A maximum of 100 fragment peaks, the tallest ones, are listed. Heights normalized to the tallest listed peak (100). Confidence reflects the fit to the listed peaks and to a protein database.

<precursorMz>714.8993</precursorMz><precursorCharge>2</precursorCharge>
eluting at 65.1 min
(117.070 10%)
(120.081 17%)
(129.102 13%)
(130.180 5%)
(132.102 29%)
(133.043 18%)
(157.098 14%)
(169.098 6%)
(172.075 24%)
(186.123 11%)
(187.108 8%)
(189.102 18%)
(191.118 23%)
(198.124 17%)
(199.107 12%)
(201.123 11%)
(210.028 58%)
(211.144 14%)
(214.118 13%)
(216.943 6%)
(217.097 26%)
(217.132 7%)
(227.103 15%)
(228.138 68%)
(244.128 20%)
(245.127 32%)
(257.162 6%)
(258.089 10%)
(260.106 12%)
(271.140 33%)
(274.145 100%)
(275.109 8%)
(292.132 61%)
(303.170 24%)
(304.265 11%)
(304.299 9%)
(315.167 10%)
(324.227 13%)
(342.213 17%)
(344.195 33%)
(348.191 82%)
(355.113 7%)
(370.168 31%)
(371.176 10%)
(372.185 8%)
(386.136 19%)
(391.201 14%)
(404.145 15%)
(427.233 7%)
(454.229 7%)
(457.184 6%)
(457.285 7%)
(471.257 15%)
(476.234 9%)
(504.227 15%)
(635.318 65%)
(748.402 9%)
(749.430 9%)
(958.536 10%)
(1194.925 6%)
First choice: GVNVTPLLPFVC[+57.0215]L
Match probability: 0.99
Chemical formula: C67H109N15O17S | Calculated mass: 1427.7847 Da | Share of listed intensity explained: 32% | Bonds covered: 8 of 12 | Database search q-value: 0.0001 | Protein match: Importin-beta N-terminal domain-containing protein (TGGT1_253730, S7VVD4) | Residues: 1037-1049
What each peak is: {"120.081": "F immonium", "129.102": "a(2)", "132.102": "y(1)", "133.043": "C(cam) immonium", "157.098": "b(2)", "271.140": "b(3)", "292.132": "y(2)", "315.167": "int NVT", "324.227": "int PLL", "344.195": "int PFV", "391.201": "y(3)", "454.229": "b(5)-NH3", "471.257": "b(5)", "504.227": "int PFVC[+57.0215]", "635.318": "y(5)", "748.402": "y(6)", "958.536": "y(8)"}

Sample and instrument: Biological source: Toxoplasma gondii GT1. The study characterises Daughter Cell Scaffold proteins (DCS1, DCS2, PP2A-B2/DCS3) needed for cytokinetic abscission in Toxoplasma gondii tachyzoites. HA-tagged auxin-degradable strains and the parental Tir1 strain were used in anti-HA co-immunoprecipitations, with input and bound fractions analysed by mass spectrometry to find interacting partners. Proteins were subjected to digestion with trypsin. Acquisition was done on Q Exactive.